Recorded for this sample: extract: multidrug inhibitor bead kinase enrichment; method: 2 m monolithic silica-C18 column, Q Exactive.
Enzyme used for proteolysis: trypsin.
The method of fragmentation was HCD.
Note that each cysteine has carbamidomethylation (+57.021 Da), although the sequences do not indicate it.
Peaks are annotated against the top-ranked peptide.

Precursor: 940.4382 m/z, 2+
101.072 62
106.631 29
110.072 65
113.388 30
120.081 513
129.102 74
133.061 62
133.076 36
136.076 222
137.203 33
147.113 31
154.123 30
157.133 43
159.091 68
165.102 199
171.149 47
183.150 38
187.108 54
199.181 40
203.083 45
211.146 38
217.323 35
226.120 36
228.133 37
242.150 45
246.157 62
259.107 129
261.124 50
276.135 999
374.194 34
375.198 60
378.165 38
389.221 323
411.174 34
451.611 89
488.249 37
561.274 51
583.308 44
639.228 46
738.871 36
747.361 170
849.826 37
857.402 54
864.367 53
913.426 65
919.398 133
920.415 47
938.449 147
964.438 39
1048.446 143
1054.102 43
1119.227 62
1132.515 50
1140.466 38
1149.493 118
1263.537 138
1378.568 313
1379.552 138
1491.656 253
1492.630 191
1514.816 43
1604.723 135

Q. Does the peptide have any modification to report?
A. Yes. On the peptide: deamidation on N5.

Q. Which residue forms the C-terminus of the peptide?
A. Arginine, R.

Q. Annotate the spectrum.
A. 276.135 = b2, 120.081 = F immonium, 389.221 = b3, 1378.568 = y11, 1491.656 = y12, 747.361 = y5, 1048.446 = y8, 1263.537 = y10, 1604.723 = y13, 919.398 = y7, 259.107 = b2-17, 1149.493 = y9, 159.091 = W immonium, 246.157 = y2, 101.072 = Q immonium, 375.198 = y3, 561.274 = y4, 242.150 = QI internal

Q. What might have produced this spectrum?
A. {"FQIIN(deam)NTEGDWWEAR": "confident"}